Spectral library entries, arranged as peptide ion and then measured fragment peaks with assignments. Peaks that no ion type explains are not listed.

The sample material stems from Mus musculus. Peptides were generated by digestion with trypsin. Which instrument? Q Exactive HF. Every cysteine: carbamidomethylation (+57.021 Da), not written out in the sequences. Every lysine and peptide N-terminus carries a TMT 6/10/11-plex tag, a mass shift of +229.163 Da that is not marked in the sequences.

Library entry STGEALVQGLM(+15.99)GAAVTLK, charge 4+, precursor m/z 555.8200
-----
[101.072 72] (Imm-Q)
[102.055 21] (Imm-E)
[143.118 50] (internal GL-CO)
[171.113 39] (internal GL)
[173.129 20] (internal VT-CO)
[186.088 49] (internal QG)
[187.144 105] (internal TL-CO)
[201.124 22] (internal VT)
[205.065 115] (internal M(+15.99)G)
[215.140 23] (internal TL)
[228.135 65] (internal VQ)
[230.171 236] (tag ion)
[245.183 23] (y2(2+))
[276.102 73] (internal M(+15.99)GA)
[285.156 45] (internal VQG)
[286.703 20] (y3-H2O(2+))
[299.172 60] (internal QGL)
[317.203 40] (b1)
[318.148 41] (internal GLM(+15.99))
[347.139 26] (internal M(+15.99)GAA)
[376.276 771] (y1)
[418.251 39] (b2)
[446.208 49] (internal QGLM(+15.99))
[475.273 65] (b3)
[489.361 424] (y2)
[572.397 66] (y3-H2O)
[576.319 91] (a4)
[590.409 569] (y3)
[604.315 647] (b4)
[647.358 135] (a5)
[657.341 19] (b5-H2O)
[675.352 1000] (b5)
[689.477 153] (y4)
[742.504 18] (y5-H2O)
[760.440 87] (a6)
[760.515 136] (y5)
[770.424 22] (b6-H2O)
[788.437 644] (b6)
[831.551 26] (y6)
[859.510 18] (a7)
[887.505 227] (b7)
[888.577 47] (y7)
[971.608 22] (y8-CH4SO)
[1015.565 93] (b8)
[1072.584 90] (b9)
[1185.668 24] (b10)
-----
Estimated confidence: 90%

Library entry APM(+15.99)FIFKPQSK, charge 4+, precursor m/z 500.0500
-----
[120.081 743] (Imm-F)
[230.170 1000] (tag ion)
[273.212 89] (a1)
[301.207 701] (b1)
[336.199 20] (y4-NH3(2+))
[344.713 33] (y4(2+))
[376.276 264] (y1)
[392.164 21] (internal PM(+15.99)F)
[398.260 63] (b2)
[463.308 244] (y2)
[481.297 197] (b3-CH4SO)
[523.343 141] (y5(2+))
[545.296 510] (b3)
[574.340 60] (y3-NH3)
[591.367 100] (y3)
[596.877 294] (y6(2+))
[618.418 36] (internal IFK)
[628.365 95] (b4-CH4SO)
[653.419 20] (y7(2+))
[653.920 20] (y7(2+) M+1)
[664.370 156] (a4)
[670.410 72] (y4-H2O)
[688.420 490] (y4)
[692.364 240] (b4)
-----
Estimated confidence: 90%

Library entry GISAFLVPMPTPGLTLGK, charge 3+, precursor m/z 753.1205
-----
[104.054 19] (Imm-M)
[120.081 254] (Imm-F)
[155.082 269] (internal PG)
[169.134 39] (internal VP-CO)
[171.113 97] (internal GL)
[181.097 71] (internal PT-H2O)
[197.129 15] (internal VP)
[199.108 104] (internal PT)
[201.106 156] (internal PM-CO)
[229.101 160] (internal PM)
[230.171 398] (tag ion)
[256.129 15] (internal TPG)
[268.166 134] (internal PGL)
[287.192 69] (b1)
[306.143 14] (internal SAF)
[330.148 17] (internal MPT)
[358.266 26] (y1-H2O)
[369.214 59] (internal TPGL)
[372.281 52] (a2)
[376.276 290] (y1)
[400.278 114] (b2)
[427.200 14] (internal PMPT)
[433.298 580] (y2)
[448.790 17] (y7-H2O(2+))
[457.799 106] (y7(2+))
[469.297 49] (b3-H2O)
[487.309 151] (b3)
[530.351 73] (a4)
[540.336 43] (b4-H2O)
[546.383 315] (y3)
[558.346 515] (b4)
[647.430 325] (y4)
[677.421 200] (a5)
[705.415 1000] (b5)
[760.512 72] (y5)
[790.505 118] (a6)
[817.540 101] (y6)
[818.498 721] (b6)
[889.573 70] (a7)
[896.578 15] (y7-H2O)
[914.590 381] (y7)
[917.569 307] (b7)
[1015.633 24] (y8)
[1112.692 81] (y9)
-----
Estimated confidence: 99%

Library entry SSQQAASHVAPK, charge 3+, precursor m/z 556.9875
-----
[101.072 75] (Imm-Q)
[110.072 1000] (Imm-H)
[159.077 14] (internal AS)
[197.104 103] (internal SH-CO)
[207.088 25] (internal SH-H2O)
[209.140 79] (internal HV-CO)
[225.098 87] (internal SH)
[230.170 400] (tag ion)
[237.135 43] (internal HV)
[237.168 19] (y2(2+))
[289.208 16] (a1)
[296.136 19] (internal ASH)
[317.202 62] (b1)
[324.167 30] (internal SHV)
[376.276 413] (y1)
[395.203 13] (internal ASHV)
[404.235 67] (b2)
[473.329 772] (y2)
[504.298 40] (a3)
[504.758 48] (b8-H2O(2+))
[513.763 29] (b8(2+))
[526.357 34] (y3-H2O)
[532.294 220] (b3)
[544.367 347] (y3)
[632.358 69] (a4)
[643.440 106] (y4)
[660.352 302] (b4)
[703.394 62] (a5)
[714.363 17] (b5-NH3)
[731.390 307] (b5)
[774.432 52] (a6)
[780.493 15] (y5)
[785.399 16] (b6-NH3)
[802.427 339] (b6)
[861.465 93] (a7)
[871.449 207] (b7-H2O)
[889.459 373] (b7)
[1026.517 15] (b8)
-----
Estimated confidence: 99%

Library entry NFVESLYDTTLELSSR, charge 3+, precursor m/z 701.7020
-----
[102.056 102] (Imm-E)
[112.087 49] (Imm-R-NH3)
[120.081 603] (Imm-F)
[136.076 1000] (Imm-Y)
[158.093 121] (y1-NH3)
[173.129 100] (internal SL-CO)
[175.119 215] (y1)
[187.144 95] (internal TL-CO)
[197.129 51] (internal TL-H2O)
[199.072 93] (internal ES-H2O)
[201.124 115] (internal SL)
[215.140 127] (internal TL)
[217.082 53] (internal ES)
[230.170 429] (tag ion)
[243.134 134] (internal LE)
[245.125 83] (y2-NH3)
[251.103 39] (internal YD-CO)
[262.151 82] (y2)
[279.097 106] (internal YD)
[332.157 80] (y3-NH3)
[344.213 268] (b1)
[349.183 182] (y3)
[394.711 47] (y7-NH3(2+))
[445.239 44] (y4-NH3)
[462.267 306] (y4)
[463.289 155] (a2)
[491.282 818] (b2)
[562.355 99] (a3)
[573.300 61] (y5-H2O)
[590.351 520] (b3)
[591.310 319] (y5)
[691.401 62] (a4)
[704.396 285] (y6)
[719.394 701] (b4)
[787.424 40] (y7-H2O)
[788.416 551] (b5-H2O)
[805.442 200] (y7)
[806.427 749] (b5)
[888.480 39] (y8-H2O)
[891.517 85] (a6)
[901.500 119] (b6-H2O)
[906.490 223] (y8)
[919.511 212] (b6)
[1003.506 75] (y9-H2O)
[1021.513 206] (y9)
[1166.566 45] (y10-H2O)
[1184.578 98] (y10)
[1197.596 51] (b8)
-----
Estimated confidence: 99%